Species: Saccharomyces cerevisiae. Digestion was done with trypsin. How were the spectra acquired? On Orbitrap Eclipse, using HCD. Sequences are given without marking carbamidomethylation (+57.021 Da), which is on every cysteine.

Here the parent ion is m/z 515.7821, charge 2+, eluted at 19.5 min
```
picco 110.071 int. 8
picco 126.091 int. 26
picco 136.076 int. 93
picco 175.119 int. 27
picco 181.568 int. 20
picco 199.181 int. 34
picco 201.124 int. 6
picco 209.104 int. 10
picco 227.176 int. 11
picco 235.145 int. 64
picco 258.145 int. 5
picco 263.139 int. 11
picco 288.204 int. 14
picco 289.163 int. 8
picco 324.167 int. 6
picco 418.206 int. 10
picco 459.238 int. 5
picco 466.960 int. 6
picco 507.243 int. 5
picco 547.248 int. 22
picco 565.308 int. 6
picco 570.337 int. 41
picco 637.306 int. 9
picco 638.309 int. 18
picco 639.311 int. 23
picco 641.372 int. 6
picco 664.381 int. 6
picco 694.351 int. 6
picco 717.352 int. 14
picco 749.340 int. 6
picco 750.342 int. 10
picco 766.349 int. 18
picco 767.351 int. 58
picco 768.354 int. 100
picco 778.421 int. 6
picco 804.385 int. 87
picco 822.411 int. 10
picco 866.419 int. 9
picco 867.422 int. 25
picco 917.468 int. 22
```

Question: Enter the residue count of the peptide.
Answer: Length: 9 residues.

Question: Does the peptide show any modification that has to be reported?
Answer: Yep: acetylation on K4.

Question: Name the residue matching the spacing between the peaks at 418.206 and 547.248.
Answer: The residue mass of glutamate (E) is 129.043, which matches the gap of 129.042.

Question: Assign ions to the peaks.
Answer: y1 +R (175.119); y3 +GG (289.163); y4 +E (418.206); y5 +E (547.248); y6 +K(ac) (717.352); y7 +S (804.385); y8 +L (917.468); y8^2+ (459.238); b2 +IL (227.176); a2 (199.181); immonium K(ac)-17 (126.091)

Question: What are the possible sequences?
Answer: {"ILSK(ac)EEGGR": "99%"}

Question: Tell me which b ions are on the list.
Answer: b2.

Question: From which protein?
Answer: Elongation factor Tu, mitochondrial (TUF1, P02992), residues 350 to 358.

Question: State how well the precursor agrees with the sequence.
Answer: The computed m/z is 515.7800; the error is therefore +4.0 ppm.